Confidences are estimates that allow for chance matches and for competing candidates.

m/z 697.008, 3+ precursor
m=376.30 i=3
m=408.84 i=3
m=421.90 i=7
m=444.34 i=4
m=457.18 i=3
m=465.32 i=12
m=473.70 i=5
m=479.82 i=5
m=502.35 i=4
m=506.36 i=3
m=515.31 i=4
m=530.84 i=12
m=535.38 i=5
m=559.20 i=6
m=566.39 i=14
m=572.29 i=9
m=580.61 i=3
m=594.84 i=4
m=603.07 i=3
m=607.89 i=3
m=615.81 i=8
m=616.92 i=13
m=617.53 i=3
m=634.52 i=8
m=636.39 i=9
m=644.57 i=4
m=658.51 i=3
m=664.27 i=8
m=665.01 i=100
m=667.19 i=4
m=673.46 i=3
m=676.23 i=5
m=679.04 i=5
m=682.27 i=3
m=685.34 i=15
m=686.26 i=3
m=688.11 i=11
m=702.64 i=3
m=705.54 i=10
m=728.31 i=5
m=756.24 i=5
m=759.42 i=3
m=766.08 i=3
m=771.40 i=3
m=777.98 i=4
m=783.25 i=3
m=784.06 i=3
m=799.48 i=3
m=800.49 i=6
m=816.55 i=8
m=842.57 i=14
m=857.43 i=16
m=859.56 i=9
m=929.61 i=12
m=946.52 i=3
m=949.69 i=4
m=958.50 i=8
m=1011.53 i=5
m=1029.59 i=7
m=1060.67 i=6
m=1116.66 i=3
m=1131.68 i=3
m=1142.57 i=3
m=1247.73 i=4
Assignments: 857.43 (y8); 685.34 (y6); 566.39 (b8++); 616.92 (b9++); 530.84 (b7++); 929.61 (b6); 465.32 (b6++); 636.39 (b10-H2O++); 572.29 (y5); 816.55 (b5); 958.50 (y9); 1029.59 (y10); 1060.67 (b7); 1011.53 (y10-H2O); 479.82 (y9++); 515.31 (y10++); 444.34 (a2); 686.26 (y6 iso1); 799.48 (b5-NH3); 1142.57 (y11-H2O); 1131.68 (b8)
Best match: [+229.1629]-EITENLMATGDLDQD[-18.0106]GR (0.55) or [+229.1629]-EITENLMATGDLD[-18.0106]QDGR (0.30)
The doubt is over which residue is modified.
Source protein: Plastin-2 (LCP1, P13796)
Protein positions: 52-68

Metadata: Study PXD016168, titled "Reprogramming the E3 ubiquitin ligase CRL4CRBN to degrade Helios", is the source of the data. The sample analysed here came from Homo sapiens. Recorded for this sample: run type: fraction series; strain: Jurkat; material: cells; health: T-cell acute lymphoblastic leukemia cell line; time: 4 hours; tmt channels: vehicle (DMSO) x3, ALV1 1 µM, ALV2 1 µM; fraction: 18. The digestion used trypsin. Instrument: Orbitrap Fusion Lumos (fragmentation by CID). The fragment scans are low resolution (about ±0.5 m/z).